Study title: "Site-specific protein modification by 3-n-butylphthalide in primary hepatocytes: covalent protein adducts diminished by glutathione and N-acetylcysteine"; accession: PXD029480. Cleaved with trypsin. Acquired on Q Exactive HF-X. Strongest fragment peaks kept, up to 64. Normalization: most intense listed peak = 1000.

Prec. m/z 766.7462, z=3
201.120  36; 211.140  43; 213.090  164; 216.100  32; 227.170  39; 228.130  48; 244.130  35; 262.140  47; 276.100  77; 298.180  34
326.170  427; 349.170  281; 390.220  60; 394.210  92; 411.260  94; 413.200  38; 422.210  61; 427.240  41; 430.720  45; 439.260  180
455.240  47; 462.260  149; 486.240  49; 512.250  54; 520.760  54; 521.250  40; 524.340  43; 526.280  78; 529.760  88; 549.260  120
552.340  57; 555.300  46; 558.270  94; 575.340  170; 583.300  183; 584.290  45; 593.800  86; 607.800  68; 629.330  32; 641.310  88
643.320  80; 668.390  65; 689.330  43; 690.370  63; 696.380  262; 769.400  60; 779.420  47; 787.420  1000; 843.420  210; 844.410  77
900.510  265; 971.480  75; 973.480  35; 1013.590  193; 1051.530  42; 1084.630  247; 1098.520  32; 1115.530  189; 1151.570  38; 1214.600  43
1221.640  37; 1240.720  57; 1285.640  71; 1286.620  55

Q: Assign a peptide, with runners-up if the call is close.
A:
- GLFHGAIM[Oxidation]QSGVALLPDLISDK - 0.99

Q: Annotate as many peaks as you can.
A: 216.100 -> int. QS, 244.130 -> y2-H2O, 262.140 -> y2, 276.100 -> int. M[Oxidation]Q, 326.170 -> int. LPD, 349.170 -> y3, 394.210 -> y7^2, 413.200 -> b8-H2O^2, 422.210 -> b8^2, 455.240 -> b4, 462.260 -> y4, 486.240 -> b9^2, 520.760 -> b10-H2O^2, 521.250 -> b10-NH3^2, 529.760 -> b10^2, 549.260 -> b11-H2O^2, 558.270 -> b11^2, 575.340 -> y5, 583.300 -> b6, 607.800 -> b12^2, 641.310 -> int. PDLISD, 643.320 -> b13^2, 668.390 -> a7, 690.370 -> y6, 696.380 -> b7, 769.400 -> y7-H2O, 779.420 -> b8-CH4SO, 787.420 -> y7, 843.420 -> b8, 900.510 -> y8, 971.480 -> b9, 1013.590 -> y9, 1051.530 -> b11-CH4SO, 1084.630 -> y10, 1098.520 -> b11-NH3, 1115.530 -> b11, 1214.600 -> b12, 1221.640 -> b13-CH4SO, 1240.720 -> y12, 1285.640 -> b13

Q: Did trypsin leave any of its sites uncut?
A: None.

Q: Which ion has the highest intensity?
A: The ion at m/z 787.420 is y7, corresponding to the last 7 residues (PDLISDK), charge 1+.

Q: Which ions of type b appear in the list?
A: b4, b6, b7, b8, b9, b10, b11, b12 and b13.